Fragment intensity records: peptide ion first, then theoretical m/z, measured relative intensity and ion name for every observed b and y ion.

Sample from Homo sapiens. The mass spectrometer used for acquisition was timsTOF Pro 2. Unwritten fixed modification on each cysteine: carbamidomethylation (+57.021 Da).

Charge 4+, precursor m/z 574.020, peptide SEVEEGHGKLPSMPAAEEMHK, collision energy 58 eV
815.37; 100 "y7"
544.25; 46 "y4"
217.08; 44 "b2"
631.26; 41 "b6"
912.42; 41 "y8"
284.17; 38 "y2"
445.19; 37 "b4"
673.30; 33 "y5"
1163.57; 32 "b11"
744.33; 32 "y6"
415.21; 29 "y3"
522.24; 27 "y9++"
953.43; 27 "b9"
825.34; 26 "b8"
1227.55; 25 "y11"
1066.52; 24 "b10"
337.15; 23 "y5++"
1749.81; 21 "b17"
408.19; 16 "y7++"
614.28; 15 "y11++"

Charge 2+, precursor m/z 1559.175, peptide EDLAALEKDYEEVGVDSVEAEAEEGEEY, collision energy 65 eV
985.48; 100 "b9"
613.32; 85 "b6"
1277.59; 77 "b11"
500.24; 68 "b5"
358.16; 59 "b3"
497.19; 56 "y4"
1661.79; 52 "b15"
755.27; 46 "y6"
742.36; 44 "b7"
1612.65; 44 "y15"
1863.85; 40 "b17"
1406.63; 36 "b12"
1562.72; 36 "b14"
1505.70; 33 "b13"
1962.92; 24 "b18"
1148.55; 21 "b10"
429.20; 20 "b4"
1456.56; 20 "y13"
1776.82; 20 "b16"
826.31; 9 "y7"
1026.39; 8 "y9"

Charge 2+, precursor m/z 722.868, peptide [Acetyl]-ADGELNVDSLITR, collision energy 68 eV
704.39; 100 "y6"
589.37; 98 "y5"
229.08; 96 "b2"
917.51; 86 "y8"
286.10; 70 "b3"
1030.59; 50 "y9"
803.46; 45 "y7"
415.15; 28 "b4"
276.17; 24 "y2"
1159.63; 15 "y10"
502.33; 15 "y4"
741.34; 11 "b7"
389.25; 9 "y3"
642.27; 7 "b6"
175.12; 6 "y1"
114.05; 6 "b1"
528.23; 4 "b5"
1331.68; 3 "y12"
1216.65; 2 "y11"

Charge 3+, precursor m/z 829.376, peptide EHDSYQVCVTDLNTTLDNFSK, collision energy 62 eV
824.41; 100 "y7"
610.28; 83 "y5"
234.14; 74 "y2"
925.46; 73 "y8"
381.21; 54 "y3"
1039.51; 51 "y9"
495.26; 46 "y4"
723.37; 45 "y6"
1152.59; 45 "y10"
235.09; 44 "b4++"
859.36; 44 "b7"
632.23; 39 "b5"
382.14; 36 "b3"
1447.62; 33 "b12"
267.11; 31 "b2"
1267.62; 27 "y11"
760.29; 9 "b6"
1219.50; 9 "b10"
1053.46; 8 "b18++"

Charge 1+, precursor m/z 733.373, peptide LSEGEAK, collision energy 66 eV
516.23; 100 "b5"
387.19; 95 "b4"
347.19; 85 "y3"
201.12; 84 "b2"
330.17; 84 "b3"
404.21; 73 "y4"
533.26; 65 "y5"
587.27; 51 "b6"

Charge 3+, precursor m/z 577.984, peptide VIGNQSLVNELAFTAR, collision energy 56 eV
565.31; 100 "y5"
678.39; 97 "y6"
494.27; 72 "y4"
921.48; 44 "y8"
807.44; 36 "y7"
213.16; 33 "b2"
347.20; 33 "y3"
175.12; 30 "y1"
461.24; 26 "y8++"
246.16; 25 "y2"
1220.66; 25 "y11"
1054.55; 22 "b10"
1020.55; 20 "y9"
512.28; 20 "b5"
712.40; 19 "b7"
1133.63; 18 "y10"
270.18; 18 "b3"
599.31; 11 "b6"
384.22; 8 "b4"
811.47; 7 "b8"
567.32; 4 "y10++"

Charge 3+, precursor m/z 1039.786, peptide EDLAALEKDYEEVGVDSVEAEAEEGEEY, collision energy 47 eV
182.08; 100 "y1"
245.08; 20 "b2"
429.20; 17 "b4"
626.23; 17 "y5"
831.40; 16 "b15++"
870.46; 15 "b8"
639.30; 14 "b11++"
613.32; 13 "b6"
1776.82; 13 "b16"
742.36; 13 "b7"
985.48; 13 "b9"
500.24; 13 "b5"
1277.59; 12 "b11"
1380.60; 12 "y25++"
1505.70; 12 "b13"
358.16; 12 "b3"
1148.55; 12 "b10"
932.43; 11 "b17++"
1406.63; 6 "b12"
1562.72; 6 "b14"
1612.65; 3 "y15"

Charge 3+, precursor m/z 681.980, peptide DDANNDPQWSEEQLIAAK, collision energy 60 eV
515.36; 100 "y5"
700.36; 100 "y12++"
231.06; 93 "b2"
289.19; 80 "y3"
402.27; 73 "y4"
1174.61; 70 "y10"
870.32; 63 "b8"
772.46; 53 "y7"
901.50; 49 "y8"
416.14; 48 "b4"
530.18; 48 "b5"
643.41; 48 "y6"
742.26; 47 "b7"
645.21; 46 "b6"
988.53; 36 "y9"
302.10; 24 "b3"

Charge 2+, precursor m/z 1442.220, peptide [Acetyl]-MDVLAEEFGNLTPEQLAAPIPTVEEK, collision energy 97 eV
1261.58; 100 "b11"
1521.82; 89 "y14"
501.24; 88 "b4"
830.36; 86 "b7"
388.15; 73 "b3"
1362.62; 73 "b12"
1167.66; 70 "y11"
702.37; 55 "y6"
1054.58; 41 "y10"
1829.86; 41 "b16"
912.50; 38 "y8"
983.54; 34 "y9"

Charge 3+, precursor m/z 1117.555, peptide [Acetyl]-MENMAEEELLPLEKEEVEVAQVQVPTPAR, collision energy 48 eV
768.44; 100 "y7"
619.22; 92 "b5"
1006.35; 89 "b8"
417.14; 82 "b3"
175.12; 77 "y1"
548.18; 63 "b4"
174.06; 62 "b1"
1060.07; 58 "y19++"
303.10; 57 "b2"
498.29; 53 "y9++"
1066.60; 50 "y10"
748.26; 45 "b6"
1116.62; 44 "y20++"
995.56; 43 "y9"
640.38; 36 "y6"
1119.43; 34 "b9"
1522.82; 33 "y14"
541.31; 32 "y5"
1366.72; 31 "y24++"
1651.86; 31 "y15"
877.31; 27 "b7"
1294.71; 26 "y12"
1779.96; 26 "y16"
1393.78; 21 "y13"
826.44; 18 "y15++"
343.21; 18 "y3"
867.50; 7 "y8"
1165.67; 7 "y11"
1909.00; 7 "y17"

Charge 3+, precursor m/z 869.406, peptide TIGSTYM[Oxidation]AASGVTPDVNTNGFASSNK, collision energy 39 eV
147.11; 100 "y1"
883.42; 64 "y18++"
653.33; 62 "y6"
824.39; 62 "y8"
131.08; 53 "y2++"
359.19; 43 "b4"
726.34; 42 "y14++"
1155.54; 38 "b12"
506.26; 34 "y5"
841.38; 30 "b8"
999.45; 24 "b10"